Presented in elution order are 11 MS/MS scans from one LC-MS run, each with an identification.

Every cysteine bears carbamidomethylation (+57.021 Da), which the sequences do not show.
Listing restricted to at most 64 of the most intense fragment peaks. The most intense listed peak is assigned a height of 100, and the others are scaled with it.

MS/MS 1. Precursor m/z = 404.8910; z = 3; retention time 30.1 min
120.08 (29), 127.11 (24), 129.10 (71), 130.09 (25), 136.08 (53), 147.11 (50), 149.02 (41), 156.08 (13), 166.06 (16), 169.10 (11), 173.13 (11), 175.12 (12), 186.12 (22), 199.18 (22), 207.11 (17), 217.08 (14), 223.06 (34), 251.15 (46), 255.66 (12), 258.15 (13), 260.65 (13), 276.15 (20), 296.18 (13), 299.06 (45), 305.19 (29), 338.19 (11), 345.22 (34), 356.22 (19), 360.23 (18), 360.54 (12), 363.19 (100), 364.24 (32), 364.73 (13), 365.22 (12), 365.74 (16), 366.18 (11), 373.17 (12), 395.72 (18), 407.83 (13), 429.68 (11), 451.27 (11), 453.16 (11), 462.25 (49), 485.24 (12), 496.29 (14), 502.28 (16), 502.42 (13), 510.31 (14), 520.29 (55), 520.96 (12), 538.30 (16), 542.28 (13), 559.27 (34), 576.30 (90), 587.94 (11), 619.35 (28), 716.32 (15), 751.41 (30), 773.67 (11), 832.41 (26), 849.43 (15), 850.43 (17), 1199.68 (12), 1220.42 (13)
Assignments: 129.10 is y1-H2O; 130.09 is y1-NH3; 147.11 is y1; 199.18 is a2; 217.08 is internal SE; 251.15 is internal IH; 258.15 is y2-H2O; 260.65 is b5-H2O++; 276.15 is y2; 338.19 is y6++; 363.19 is y3; 364.24 is b3; 451.27 is b4; 462.25 is y4; 485.24 is y9-NH3++; 510.31 is a5; 520.29 is b5-H2O; 538.30 is b5; 559.27 is y5-NH3; 576.30 is y5; 619.35 is b6-H2O; 751.41 is b7; 832.41 is y8-NH3; 849.43 is y8
Suggested sequence: IIHSSVNVSEK [0.99]
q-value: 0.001
From protein: Kexin (KEX2, A0A1D8PEG3)
Location: 533-543
Organism: Candida albicans
Neutral mass: 1211.651 Da
Order not fixed by the main ion series: I1-H3

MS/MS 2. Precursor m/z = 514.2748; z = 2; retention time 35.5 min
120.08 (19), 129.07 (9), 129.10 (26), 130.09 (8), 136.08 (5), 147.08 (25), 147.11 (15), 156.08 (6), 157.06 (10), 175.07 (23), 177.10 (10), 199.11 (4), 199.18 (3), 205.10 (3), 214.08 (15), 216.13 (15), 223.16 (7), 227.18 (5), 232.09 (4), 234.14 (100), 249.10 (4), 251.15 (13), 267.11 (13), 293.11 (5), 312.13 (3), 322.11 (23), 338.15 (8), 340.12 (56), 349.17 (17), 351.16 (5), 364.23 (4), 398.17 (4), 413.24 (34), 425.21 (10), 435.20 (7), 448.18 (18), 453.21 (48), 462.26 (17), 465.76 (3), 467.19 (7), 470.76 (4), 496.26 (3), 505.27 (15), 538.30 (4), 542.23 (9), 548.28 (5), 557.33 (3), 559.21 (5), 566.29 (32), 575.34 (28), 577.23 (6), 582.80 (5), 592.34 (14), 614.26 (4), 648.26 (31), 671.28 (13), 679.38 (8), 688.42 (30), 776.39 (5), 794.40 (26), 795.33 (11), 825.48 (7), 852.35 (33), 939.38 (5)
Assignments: 129.10 is y1-H2O; 130.09 is y1-NH3; 147.11 is y1; 175.07 is a2; 199.18 is internal LI-CO; 216.13 is y2-H2O; 223.16 is internal HL-CO; 227.18 is internal LI; 234.14 is y2; 251.15 is internal HL; 312.13 is a3; 322.11 is b3-H2O; 340.12 is b3; 349.17 is y3; 364.23 is internal HLI; 413.24 is y7++; 425.21 is a4; 435.20 is b4-H2O; 453.21 is b4; 462.26 is y4; 470.76 is y8++; 505.27 is p-H2O++; 538.30 is a5; 548.28 is b5-H2O; 557.33 is y5-H2O; 566.29 is b5; 575.34 is y5; 679.38 is b6; 688.42 is y6; 776.39 is b7-H2O; 794.40 is b7; 825.48 is y7
Suggested sequence: SDHLIIDSK [0.99]
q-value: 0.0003
From protein: Hsp90 cochaperone (SBA1, A0A1D8PQ94)
Location: 45-53
Organism: Candida albicans
Neutral mass: 1026.535 Da
Order not fixed by the main ion series: none

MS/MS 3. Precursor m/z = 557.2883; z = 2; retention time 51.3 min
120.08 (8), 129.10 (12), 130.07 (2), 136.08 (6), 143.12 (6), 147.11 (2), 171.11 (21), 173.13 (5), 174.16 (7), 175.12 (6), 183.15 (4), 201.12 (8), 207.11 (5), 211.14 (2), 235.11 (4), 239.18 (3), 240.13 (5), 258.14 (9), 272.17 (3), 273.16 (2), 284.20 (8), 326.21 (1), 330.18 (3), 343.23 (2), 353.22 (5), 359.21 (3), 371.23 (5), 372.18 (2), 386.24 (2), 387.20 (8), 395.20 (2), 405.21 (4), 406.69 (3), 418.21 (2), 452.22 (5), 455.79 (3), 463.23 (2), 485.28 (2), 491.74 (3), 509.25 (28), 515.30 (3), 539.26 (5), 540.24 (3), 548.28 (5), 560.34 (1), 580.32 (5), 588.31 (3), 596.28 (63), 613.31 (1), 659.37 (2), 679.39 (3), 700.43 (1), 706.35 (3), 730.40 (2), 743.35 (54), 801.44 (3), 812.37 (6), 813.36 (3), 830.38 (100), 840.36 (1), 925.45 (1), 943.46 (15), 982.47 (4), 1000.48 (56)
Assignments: 120.08 is immonium F; 136.08 is immonium Y; 143.12 is a2; 171.11 is b2; 173.13 is internal LS-CO; 175.12 is y1; 201.12 is internal LS; 207.11 is internal SF-CO; 235.11 is internal SF; 240.13 is internal GLS-H2O; 258.14 is internal GLS; 284.20 is b3; 343.23 is a4; 353.22 is b4-H2O; 371.23 is b4; 372.18 is y7++; 395.20 is y3; 405.21 is internal GLSF; 406.69 is y8-H2O++; 452.22 is y4; 463.23 is y9-H2O++; 491.74 is y10-H2O++; 509.25 is y5; 548.28 is p-H2O++; 596.28 is y6; 743.35 is y7; 812.37 is y8-H2O; 813.36 is y8-NH3; 830.38 is y8; 925.45 is y9-H2O; 943.46 is y9; 982.47 is y10-H2O; 1000.48 is y10
Suggested sequence: IGLSFSGGGYR [0.99]
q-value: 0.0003
Neutral mass: 1112.562 Da
Order not fixed by the main ion series: G9-Y10

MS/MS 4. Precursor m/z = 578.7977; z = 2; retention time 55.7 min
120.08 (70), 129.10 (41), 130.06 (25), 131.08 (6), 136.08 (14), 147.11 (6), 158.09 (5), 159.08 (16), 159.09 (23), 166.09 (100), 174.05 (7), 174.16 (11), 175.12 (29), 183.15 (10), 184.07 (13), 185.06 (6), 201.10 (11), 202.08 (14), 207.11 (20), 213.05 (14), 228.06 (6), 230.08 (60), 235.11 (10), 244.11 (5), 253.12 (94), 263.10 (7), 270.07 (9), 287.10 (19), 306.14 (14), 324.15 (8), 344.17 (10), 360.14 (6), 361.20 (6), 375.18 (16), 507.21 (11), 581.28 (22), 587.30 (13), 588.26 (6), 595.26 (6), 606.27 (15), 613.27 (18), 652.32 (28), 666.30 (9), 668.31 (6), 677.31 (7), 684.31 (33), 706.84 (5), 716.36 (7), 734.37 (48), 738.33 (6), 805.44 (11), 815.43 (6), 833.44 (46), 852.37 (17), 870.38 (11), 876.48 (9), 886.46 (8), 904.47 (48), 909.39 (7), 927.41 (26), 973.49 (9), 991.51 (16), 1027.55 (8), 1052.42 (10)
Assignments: 120.08 is immonium F; 131.08 is internal AS-CO; 159.08 is internal AS; 166.09 is y1; 235.11 is y2-H2O; 253.12 is y2; 306.14 is y3-H2O; 324.15 is y3; 360.14 is internal TEE; 507.21 is internal TEEF; 587.30 is b5; 716.36 is b6-H2O; 734.37 is b6; 805.44 is a7; 815.43 is b7-H2O; 833.44 is b7; 876.48 is a8; 886.46 is b8-H2O; 904.47 is b8; 973.49 is b9-H2O; 991.51 is b9
Suggested sequence: KVTEEFVASF [0.99]
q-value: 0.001
From protein: ATP synthase subunit alpha (ATP1, A0A1D8PDC4)
Location: 537-546
Organism: Candida albicans
Neutral mass: 1155.581 Da
Order not fixed by the main ion series: K1-E5

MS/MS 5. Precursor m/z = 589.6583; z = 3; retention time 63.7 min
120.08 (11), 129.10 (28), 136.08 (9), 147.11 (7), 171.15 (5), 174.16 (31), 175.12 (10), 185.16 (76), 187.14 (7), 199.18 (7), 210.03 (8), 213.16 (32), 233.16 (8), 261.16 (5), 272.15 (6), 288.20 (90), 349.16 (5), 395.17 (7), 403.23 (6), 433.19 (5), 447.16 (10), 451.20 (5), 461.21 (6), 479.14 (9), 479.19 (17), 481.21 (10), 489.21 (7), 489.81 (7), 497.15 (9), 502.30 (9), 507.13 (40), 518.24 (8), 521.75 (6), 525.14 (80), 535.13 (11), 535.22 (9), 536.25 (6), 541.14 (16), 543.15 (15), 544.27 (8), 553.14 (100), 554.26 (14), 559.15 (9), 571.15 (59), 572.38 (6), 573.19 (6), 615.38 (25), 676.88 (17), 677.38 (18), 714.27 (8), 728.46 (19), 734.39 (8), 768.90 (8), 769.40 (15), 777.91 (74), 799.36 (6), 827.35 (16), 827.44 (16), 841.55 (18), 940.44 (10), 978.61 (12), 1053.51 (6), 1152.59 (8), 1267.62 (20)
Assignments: 175.12 is y1; 185.16 is a2; 213.16 is b2; 288.20 is y2; 403.23 is y3; 489.81 is y8++; 502.30 is y4; 615.38 is y5; 676.88 is y12++; 677.38 is y12++ isotope; 728.46 is y6; 734.39 is y13++; 768.90 is y14-H2O++; 769.40 is y14-NH3++; 777.91 is y14++; 827.44 is y15++; 841.55 is y7; 978.61 is y8; 1152.59 is b11
Suggested sequence: LVSDGTDTHLILVDLR [0.99]
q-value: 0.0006
Neutral mass: 1765.953 Da
Order not fixed by the main ion series: G5-T8

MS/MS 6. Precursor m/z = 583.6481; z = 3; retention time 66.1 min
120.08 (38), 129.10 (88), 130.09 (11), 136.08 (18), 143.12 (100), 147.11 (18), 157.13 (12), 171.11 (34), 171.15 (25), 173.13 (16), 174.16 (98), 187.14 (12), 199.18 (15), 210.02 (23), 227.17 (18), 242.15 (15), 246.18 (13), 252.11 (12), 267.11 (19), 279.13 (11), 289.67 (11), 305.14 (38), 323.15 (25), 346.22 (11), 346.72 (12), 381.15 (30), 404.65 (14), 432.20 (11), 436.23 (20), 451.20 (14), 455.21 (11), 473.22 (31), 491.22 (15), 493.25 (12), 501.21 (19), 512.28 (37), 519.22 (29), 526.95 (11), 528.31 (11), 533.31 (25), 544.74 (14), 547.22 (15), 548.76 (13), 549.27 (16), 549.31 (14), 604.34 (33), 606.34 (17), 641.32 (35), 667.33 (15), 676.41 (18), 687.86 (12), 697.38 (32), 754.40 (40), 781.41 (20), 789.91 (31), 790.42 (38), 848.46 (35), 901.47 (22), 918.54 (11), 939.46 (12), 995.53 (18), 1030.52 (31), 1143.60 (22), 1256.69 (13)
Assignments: 120.08 is immonium F; 129.10 is y1-H2O; 130.09 is y1-NH3; 143.12 is a2; 147.11 is y1; 171.11 is b2; 199.18 is internal LI-CO; 227.17 is internal LI; 242.15 is b3; 246.18 is y2; 252.11 is internal NH; 267.11 is internal EH; 323.15 is internal ANH; 436.23 is internal IANH; 493.25 is b5; 512.28 is y4; 526.95 is y13+++; 606.34 is b6; 641.32 is y5; 687.86 is b12++; 697.38 is y11++; 754.40 is y6; 781.41 is y13-NH3++; 789.91 is y13++; 790.42 is y13++ isotope; 848.46 is b8; 901.47 is y7; 995.53 is b9; 1030.52 is y8; 1143.60 is y9; 1256.69 is y10
Suggested sequence: GIANHLIEFLEHEVK [0.99]
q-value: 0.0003
From protein: Acetyl-CoA hydrolase (ACH1, P83773)
Location: 247-261
Organism: Candida albicans
Neutral mass: 1747.922 Da
Order not fixed by the main ion series: G1-I2

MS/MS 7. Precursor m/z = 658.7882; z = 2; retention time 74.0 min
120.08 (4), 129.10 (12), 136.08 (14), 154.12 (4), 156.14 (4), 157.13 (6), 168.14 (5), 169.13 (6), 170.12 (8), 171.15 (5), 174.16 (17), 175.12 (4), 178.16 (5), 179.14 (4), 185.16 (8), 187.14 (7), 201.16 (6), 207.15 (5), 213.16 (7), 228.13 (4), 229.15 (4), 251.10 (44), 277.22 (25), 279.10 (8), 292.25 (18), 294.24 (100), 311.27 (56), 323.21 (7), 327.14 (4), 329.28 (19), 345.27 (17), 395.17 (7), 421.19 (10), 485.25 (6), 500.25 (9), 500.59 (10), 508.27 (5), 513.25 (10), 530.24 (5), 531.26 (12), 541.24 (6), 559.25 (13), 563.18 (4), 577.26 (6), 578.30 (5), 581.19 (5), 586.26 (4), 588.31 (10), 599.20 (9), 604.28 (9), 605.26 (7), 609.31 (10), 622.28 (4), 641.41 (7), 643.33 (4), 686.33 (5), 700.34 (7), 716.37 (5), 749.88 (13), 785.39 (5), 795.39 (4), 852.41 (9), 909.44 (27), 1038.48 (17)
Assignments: 120.08 is immonium F; 136.08 is immonium Y; 175.12 is y1; 251.10 is a2; 279.10 is b2; 508.27 is y3; 609.31 is y4; 795.39 is y5; 852.41 is y6; 909.44 is y7; 1038.48 is y8
Suggested sequence: DYEGGWTFWR [0.99]
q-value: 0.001
From protein: Cell-surface associated glycoprotein DFI1 (DFI1, Q5AFI4)
Location: 300-309
Organism: Candida albicans
Neutral mass: 1315.562 Da
Order not fixed by the main ion series: D1-Y2, F8-W9

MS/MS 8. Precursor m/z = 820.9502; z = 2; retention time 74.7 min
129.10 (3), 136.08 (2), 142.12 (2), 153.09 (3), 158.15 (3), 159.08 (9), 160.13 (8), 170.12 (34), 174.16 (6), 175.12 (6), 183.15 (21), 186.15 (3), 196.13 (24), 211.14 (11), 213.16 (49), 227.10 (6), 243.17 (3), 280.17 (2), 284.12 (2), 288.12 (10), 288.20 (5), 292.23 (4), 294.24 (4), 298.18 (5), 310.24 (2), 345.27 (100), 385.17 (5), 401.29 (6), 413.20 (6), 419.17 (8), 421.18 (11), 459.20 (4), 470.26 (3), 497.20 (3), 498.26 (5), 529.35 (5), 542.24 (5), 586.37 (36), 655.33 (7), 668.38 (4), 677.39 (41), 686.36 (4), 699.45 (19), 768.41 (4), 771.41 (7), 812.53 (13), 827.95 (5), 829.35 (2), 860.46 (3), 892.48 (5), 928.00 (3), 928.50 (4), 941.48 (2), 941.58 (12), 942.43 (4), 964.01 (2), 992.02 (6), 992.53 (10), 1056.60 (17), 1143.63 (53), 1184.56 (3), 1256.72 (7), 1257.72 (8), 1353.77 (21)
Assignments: 159.08 is b2; 175.12 is y1; 183.15 is internal PI-CO; 211.14 is internal PI; 227.10 is internal EP; 280.17 is internal PIS-H2O; 284.12 is internal GEP; 288.12 is b3; 288.20 is y2; 298.18 is internal PIS; 385.17 is b4; 401.29 is y3; 413.20 is internal PISD; 470.26 is a5; 498.26 is b5; 529.35 is y4; 542.24 is internal PISDE; 586.37 is y5; 655.33 is internal PISDEL; 668.38 is y12-H2O++; 677.39 is y12++; 699.45 is y6; 812.53 is y7; 829.35 is b8; 941.58 is y8; 942.43 is b9; 1056.60 is y9; 1143.63 is y10; 1256.72 is y11; 1257.72 is y11 isotope; 1353.77 is y12
Suggested sequence: TGEPISDELIGQLIR [0.99]
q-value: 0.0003
From protein: Metalloendopeptidase (PRD1, Q5A2A7)
Location: 546-560
Organism: Candida albicans
Neutral mass: 1639.886 Da
Order not fixed by the main ion series: T1-G2

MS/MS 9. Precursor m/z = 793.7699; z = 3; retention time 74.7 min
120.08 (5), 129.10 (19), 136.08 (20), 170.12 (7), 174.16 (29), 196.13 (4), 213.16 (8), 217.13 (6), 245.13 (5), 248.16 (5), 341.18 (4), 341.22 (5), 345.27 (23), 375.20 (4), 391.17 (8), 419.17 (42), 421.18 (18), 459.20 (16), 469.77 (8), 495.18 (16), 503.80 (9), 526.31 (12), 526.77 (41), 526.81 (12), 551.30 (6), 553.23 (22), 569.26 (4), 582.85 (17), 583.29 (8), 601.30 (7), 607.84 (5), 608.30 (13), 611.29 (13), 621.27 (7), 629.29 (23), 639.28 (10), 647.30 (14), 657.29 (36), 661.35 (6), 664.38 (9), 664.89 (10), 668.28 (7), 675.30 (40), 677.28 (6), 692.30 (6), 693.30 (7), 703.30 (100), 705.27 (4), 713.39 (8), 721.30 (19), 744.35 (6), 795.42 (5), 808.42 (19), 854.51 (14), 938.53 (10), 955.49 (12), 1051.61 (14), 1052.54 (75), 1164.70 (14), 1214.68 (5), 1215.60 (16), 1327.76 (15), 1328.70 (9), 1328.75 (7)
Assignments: 120.08 is immonium F; 129.10 is b2++; 136.08 is immonium Y; 248.16 is y2; 341.18 is internal KPD; 341.22 is internal NLL; 469.77 is b8++; 526.31 is b9++; 526.77 is y9++; 526.81 is b9++ isotope; 569.26 is internal PDLEN; 582.85 is b10++; 608.30 is y10++; 621.27 is internal PFFND; 661.35 is y6; 664.38 is b11++; 664.89 is b11++ isotope; 692.30 is internal PFFNDA; 808.42 is y7; 938.53 is b8; 955.49 is y8; 1051.61 is b9; 1052.54 is y9; 1164.70 is b10; 1215.60 is y10; 1327.76 is b11; 1328.70 is y11
Suggested sequence: KKPDLENLLLYPFFNDAITK [0.90]
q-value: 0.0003
Neutral mass: 2378.288 Da
Order not fixed by the main ion series: P3-L8, N15-I18, T19-K20

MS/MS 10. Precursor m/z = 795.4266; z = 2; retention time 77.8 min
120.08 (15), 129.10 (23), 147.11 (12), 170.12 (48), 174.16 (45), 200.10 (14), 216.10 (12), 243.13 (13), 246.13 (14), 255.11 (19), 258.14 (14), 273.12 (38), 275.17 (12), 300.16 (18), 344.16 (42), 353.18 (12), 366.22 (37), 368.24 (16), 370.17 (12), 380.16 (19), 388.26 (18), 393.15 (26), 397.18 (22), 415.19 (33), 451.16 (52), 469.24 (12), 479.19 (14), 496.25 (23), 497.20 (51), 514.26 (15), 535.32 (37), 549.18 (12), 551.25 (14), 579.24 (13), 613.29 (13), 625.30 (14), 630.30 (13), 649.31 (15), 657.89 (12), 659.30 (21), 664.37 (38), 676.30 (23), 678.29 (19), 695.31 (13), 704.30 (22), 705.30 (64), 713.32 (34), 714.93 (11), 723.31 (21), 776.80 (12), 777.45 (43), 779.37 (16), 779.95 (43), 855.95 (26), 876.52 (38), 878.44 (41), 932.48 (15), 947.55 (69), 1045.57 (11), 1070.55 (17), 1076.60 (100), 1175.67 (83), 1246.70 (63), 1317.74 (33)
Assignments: 120.08 is immonium F; 129.10 is y1-H2O; 147.11 is y1; 200.10 is internal QA; 216.10 is internal SQ; 243.13 is internal IE; 255.11 is b3-H2O; 258.14 is y2-NH3; 273.12 is b3; 275.17 is y2; 300.16 is internal AVE; 344.16 is b4; 388.26 is y3; 397.18 is b5-H2O; 415.19 is b5; 496.25 is b6-H2O; 514.26 is b6; 535.32 is y4; 625.30 is b7-H2O; 664.37 is y5; 777.45 is y6; 876.52 is y7; 947.55 is y8; 1076.60 is y9; 1175.67 is y10; 1246.70 is y11; 1317.74 is y12
Suggested sequence: GSQAAVEAVIEFLQK [0.99]
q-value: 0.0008
From protein: Heat shock protein 60, mitochondrial (HSP60, O74261)
Location: 135-149
Organism: Candida albicans
Neutral mass: 1588.839 Da
Order not fixed by the main ion series: G1-Q3

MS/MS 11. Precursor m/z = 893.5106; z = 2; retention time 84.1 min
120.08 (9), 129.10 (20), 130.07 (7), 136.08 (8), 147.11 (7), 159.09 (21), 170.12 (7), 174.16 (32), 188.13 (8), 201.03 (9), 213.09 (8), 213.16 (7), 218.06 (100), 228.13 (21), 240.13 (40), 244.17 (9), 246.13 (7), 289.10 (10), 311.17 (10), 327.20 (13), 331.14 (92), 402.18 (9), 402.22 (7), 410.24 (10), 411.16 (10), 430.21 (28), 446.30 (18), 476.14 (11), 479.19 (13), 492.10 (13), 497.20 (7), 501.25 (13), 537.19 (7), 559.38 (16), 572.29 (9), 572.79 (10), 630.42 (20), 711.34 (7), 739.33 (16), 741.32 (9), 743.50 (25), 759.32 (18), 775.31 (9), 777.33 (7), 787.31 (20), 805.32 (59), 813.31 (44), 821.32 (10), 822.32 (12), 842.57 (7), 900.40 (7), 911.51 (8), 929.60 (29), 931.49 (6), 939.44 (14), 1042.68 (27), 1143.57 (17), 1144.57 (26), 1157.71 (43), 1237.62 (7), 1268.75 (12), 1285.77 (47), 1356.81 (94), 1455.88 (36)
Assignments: 129.10 is y1-H2O; 147.11 is y1; 213.16 is internal IV; 218.06 is b2; 331.14 is b3; 402.22 is a4; 430.21 is b4; 446.30 is y4; 501.25 is b5; 559.38 is y5; 630.42 is y6; 743.50 is y7; 842.57 is y8; 929.60 is y9; 1042.68 is y10; 1157.71 is y11; 1268.75 is y12-NH3; 1285.77 is y12; 1356.81 is y13; 1455.88 is y14
Suggested sequence: GCIVAQDLSVLALSIVK [0.99]
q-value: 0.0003
From protein: Small ribosomal subunit protein eS6 (RPS6A, A0A1D8PL99)
Location: 99-115
Organism: Candida albicans
Neutral mass: 1785.007 Da
Order not fixed by the main ion series: G1-C2, S14-V16

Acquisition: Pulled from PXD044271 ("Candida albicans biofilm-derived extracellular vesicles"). The sample was taken from Candida albicans. The sample: strain: SC5314; material: biofilm-derived extracellular vesicles; medium: RPMI 1640 with HEPES; time: 48 h biofilm growth. The digesting enzyme was trypsin. Measured on Q Exactive HF.